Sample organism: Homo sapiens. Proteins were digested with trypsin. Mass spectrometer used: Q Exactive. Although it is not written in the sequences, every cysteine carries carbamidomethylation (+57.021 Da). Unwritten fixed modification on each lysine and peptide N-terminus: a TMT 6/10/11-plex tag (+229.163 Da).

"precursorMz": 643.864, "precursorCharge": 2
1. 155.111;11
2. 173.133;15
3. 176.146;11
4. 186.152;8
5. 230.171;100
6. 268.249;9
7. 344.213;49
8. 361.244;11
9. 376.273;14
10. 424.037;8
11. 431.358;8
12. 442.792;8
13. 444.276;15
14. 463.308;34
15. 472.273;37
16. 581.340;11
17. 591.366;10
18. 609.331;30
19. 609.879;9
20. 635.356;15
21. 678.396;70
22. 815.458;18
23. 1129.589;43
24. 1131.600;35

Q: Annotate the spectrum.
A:
* 376.27 = y1
* 463.31 = y2
* 591.37 = y3
* 678.40 = y4
* 815.46 = y5
* 344.21 = b1
* 472.27 = b2
* 609.33 = b3
* 444.28 = a2
* 581.34 = a3
* 635.36 = p-NH3 2+
* 230.17 = whole tag

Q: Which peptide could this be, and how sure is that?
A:
- NQHSQSK (very strong, 99%)

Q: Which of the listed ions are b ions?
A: b1, b2 and b3.